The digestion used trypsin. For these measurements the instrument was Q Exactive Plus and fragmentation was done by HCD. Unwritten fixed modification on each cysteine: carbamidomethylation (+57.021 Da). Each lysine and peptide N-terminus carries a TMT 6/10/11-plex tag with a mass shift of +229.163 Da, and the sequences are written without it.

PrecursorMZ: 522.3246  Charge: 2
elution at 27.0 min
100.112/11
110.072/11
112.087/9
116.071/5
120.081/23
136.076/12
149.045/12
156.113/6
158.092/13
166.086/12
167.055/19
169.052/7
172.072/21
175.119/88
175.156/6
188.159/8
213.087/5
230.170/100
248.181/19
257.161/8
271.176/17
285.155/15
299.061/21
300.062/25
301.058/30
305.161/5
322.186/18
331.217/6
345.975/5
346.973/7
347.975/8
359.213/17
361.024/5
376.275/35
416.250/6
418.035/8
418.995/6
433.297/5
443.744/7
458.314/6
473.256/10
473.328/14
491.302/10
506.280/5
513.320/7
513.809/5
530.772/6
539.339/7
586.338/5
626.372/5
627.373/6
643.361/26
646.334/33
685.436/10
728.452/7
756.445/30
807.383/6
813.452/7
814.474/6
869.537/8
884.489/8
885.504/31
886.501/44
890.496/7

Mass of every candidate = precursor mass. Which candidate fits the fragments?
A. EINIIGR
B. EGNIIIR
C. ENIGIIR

C.

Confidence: 0.99
Peak annotations:
| m/z | ion |
|---|---|
| 112.087 | imm(R-NH3) |
| 158.092 | y1-NH3 |
| 175.119 | y1 |
| 230.170 | cleaved tag |
| 271.176 | y2-NH3 |
| 285.155 | int NIG |
| 331.217 | a1 |
| 359.213 | b1 |
| 473.256 | b2 |
| 513.320 | p-H2O++ |
| 513.809 | p-NH3++ |
| 586.338 | b3 |
| 643.361 | b4 |
| 685.436 | y6 |
| 728.452 | a5 |
| 756.445 | b5 |
| 869.537 | b6 |